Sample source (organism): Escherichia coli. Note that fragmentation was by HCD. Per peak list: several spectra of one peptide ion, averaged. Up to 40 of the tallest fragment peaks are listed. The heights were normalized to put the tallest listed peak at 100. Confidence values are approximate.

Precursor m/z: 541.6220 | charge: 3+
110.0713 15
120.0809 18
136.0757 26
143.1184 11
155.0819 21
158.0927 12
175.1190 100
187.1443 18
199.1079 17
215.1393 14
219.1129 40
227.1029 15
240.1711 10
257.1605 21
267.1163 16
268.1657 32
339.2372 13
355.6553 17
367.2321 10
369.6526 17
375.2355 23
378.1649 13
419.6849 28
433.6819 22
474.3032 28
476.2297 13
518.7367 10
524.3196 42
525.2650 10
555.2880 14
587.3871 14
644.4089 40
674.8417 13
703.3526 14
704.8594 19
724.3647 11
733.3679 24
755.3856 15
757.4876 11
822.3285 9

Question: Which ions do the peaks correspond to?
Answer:
175.1190 → y1 +R
375.2355 → y3 +SL
474.3032 → y4 +V
587.3871 → y5 +I
644.4089 → y6 +G
757.4876 → y7 +L
555.2880 → y10^2 +GE(k)Q
704.8594 → y13^2 +GLE
755.3856 → y14^2 +T
215.1393 → b2 +LT
158.0927 → y1-NH3
367.2321 → b4-H2O
187.1443 → a2

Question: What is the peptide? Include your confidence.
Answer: LTGLEGEQLGIVSLR with a potassium ion in place of a proton (+37.956 Da); the site is not settled
ID confidence: confident, 99%

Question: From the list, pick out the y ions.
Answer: y1, y3, y4, y5, y6, y7, y10, y13 and y14.

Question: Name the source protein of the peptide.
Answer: Translation initiation factor IF-3 (infC, P0A707), residues 26 to 40.

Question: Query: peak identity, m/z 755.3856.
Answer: The m/z 755.3856 peak is y14^2, meaning the last 14 residues (TGLEGEQLGIVSLR), charge 2+.